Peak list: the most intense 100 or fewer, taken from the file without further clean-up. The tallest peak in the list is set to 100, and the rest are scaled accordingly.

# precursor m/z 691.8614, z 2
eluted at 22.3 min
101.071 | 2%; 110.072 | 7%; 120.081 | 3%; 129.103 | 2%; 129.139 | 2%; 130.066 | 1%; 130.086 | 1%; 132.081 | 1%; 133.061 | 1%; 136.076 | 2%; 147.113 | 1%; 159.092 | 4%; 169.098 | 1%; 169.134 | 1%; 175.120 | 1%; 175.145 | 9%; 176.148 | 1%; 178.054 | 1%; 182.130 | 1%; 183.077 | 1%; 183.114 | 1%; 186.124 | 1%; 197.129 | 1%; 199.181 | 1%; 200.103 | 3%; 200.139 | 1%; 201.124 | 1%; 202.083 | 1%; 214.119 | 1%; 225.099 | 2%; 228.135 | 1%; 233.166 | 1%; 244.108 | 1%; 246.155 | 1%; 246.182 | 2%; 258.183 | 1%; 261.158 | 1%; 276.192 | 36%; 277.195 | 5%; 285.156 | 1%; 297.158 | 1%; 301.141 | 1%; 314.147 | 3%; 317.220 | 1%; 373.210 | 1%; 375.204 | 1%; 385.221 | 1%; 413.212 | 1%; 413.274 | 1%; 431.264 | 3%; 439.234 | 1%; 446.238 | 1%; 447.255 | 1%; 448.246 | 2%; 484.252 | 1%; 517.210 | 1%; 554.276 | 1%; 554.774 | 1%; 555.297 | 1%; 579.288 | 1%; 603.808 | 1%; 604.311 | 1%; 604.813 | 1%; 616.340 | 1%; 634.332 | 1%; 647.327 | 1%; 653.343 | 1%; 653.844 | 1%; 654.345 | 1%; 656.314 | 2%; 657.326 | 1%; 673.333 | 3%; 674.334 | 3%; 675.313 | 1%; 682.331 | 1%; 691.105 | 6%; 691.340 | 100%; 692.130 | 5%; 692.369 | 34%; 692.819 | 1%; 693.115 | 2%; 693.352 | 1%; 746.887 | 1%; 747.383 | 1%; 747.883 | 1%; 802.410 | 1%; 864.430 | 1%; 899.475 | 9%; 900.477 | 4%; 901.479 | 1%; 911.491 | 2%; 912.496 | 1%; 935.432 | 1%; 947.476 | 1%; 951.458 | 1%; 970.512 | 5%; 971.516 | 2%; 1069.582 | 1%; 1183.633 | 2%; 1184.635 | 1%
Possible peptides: {"AQNVAPWAGLEAR": "99%"}
Formula: C61H95N19O18
Explained intensity: 15%
Bond coverage: 9 of 12
Order taken from the database: A1-Q2, A8-L10
Fragment matches: Imm-Q (101.071), Imm-W (159.092), y1 (175.120), b2-NH3 (183.077), b2 (200.103), y2 (246.155), internal NVA (285.156), b3 (314.147), y3 (375.204), a4 (385.221), b4 (413.212), b5 (484.252), y6 (616.340), y12-H2O++ (647.327), y7 (802.410), y8 (899.475), y8 isotope (900.477), y8 2nd isotope (901.479), y9 (970.512), y9 isotope (971.516), y10 (1069.582), y11 (1183.633), y11 isotope (1184.635)

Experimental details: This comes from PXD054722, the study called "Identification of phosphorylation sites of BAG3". Material from Homo sapiens was analysed. Recorded for this sample: strain: HEK293; material: cells; genotype: BAG3-FLAG + empty Myc vector; extract: anti-FLAG immunoprecipitate, BAG3 gel band, trypsin digest. Protease for the digest: trypsin. The measurements used Q Exactive as the mass spectrometer and HCD for fragmentation.